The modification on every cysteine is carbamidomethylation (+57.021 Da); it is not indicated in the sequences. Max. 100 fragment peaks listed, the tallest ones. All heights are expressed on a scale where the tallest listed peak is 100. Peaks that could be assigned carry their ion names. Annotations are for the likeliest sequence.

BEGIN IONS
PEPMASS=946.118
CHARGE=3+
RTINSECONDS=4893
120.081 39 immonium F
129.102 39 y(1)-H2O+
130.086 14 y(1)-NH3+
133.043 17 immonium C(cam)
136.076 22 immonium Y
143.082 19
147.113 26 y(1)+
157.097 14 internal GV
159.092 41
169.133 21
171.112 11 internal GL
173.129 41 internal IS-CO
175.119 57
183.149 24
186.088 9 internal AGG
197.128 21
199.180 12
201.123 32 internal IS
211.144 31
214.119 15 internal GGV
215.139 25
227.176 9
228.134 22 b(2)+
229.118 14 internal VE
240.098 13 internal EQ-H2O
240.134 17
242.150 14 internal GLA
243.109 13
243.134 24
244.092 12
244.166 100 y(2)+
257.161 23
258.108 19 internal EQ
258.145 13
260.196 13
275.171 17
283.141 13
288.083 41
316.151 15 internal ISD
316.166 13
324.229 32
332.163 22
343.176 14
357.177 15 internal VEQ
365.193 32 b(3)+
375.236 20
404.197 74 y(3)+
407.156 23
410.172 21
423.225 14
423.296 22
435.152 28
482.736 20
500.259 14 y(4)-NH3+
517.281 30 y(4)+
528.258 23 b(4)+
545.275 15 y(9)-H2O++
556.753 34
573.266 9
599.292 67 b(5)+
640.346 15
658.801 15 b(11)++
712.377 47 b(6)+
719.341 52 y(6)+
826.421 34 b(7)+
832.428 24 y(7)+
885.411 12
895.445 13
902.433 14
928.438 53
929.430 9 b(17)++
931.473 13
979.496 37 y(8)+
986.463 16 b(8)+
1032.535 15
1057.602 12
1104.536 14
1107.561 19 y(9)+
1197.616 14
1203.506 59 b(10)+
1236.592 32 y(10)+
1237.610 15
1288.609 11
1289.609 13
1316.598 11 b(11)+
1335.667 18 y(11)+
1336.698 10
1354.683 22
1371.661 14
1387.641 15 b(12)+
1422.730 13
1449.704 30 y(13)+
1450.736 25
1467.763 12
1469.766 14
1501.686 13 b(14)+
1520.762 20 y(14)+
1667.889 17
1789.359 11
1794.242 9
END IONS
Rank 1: (carb)-AIHYALNCCGLAGGVEQFISDICPK
Estimated confidence: high, 90%
Calculated mass: 2835.3142 Da
Bond coverage: 20 of 24
Taxon: Homo sapiens
Stretches of unproven order: A1-I2, C9-G10, S20-D21

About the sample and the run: The sample was sourced from Homo sapiens. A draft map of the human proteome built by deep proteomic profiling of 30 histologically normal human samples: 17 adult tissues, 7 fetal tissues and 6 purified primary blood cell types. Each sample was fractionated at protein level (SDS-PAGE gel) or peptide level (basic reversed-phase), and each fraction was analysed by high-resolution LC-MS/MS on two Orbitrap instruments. Sample conditions: clinical group: histologically normal; time: adult; material: monocytes; extract: basic reversed-phase peptide fractionation; method: basic reversed-phase fractionation, LTQ Orbitrap Elite; fraction: 02. The peptides come from proteins digested with trypsin. Fragmentation type: HCD.